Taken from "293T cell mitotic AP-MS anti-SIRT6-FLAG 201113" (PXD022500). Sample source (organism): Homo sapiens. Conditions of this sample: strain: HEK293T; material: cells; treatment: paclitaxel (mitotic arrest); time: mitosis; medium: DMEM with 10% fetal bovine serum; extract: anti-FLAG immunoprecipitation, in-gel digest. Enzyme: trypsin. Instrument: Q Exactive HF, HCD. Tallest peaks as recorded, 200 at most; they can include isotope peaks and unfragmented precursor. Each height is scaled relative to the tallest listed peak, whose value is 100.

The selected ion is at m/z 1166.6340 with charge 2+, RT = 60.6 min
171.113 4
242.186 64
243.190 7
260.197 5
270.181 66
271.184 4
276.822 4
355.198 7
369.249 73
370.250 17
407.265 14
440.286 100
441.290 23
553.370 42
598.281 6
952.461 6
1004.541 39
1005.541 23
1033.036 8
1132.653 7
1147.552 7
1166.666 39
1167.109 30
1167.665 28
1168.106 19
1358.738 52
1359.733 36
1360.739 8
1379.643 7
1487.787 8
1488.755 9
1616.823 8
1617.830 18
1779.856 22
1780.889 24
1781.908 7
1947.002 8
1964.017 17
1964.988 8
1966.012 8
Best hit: (+57.02)-VLVALYEEPEKPNSALDFLK, probability 75%; alternatively other, probability 25%
Neutral mass: 2331.253 Da
Interpreted peaks:
171.113: internal VA
242.186: a2
243.190: a2 iso1
260.197: y2
270.181: b2
271.184: b2 iso1
355.198: internal PEK
369.249: b3
370.250: b3 iso1
407.265: y3
440.286: b4
441.290: b4 iso1
553.370: b5
598.281: internal PNSALD
1004.541: y9
1005.541: y9 iso1
1358.738: y12
1359.733: y12 iso1
1360.739: y12 iso2
1616.823: y14
1964.017: y17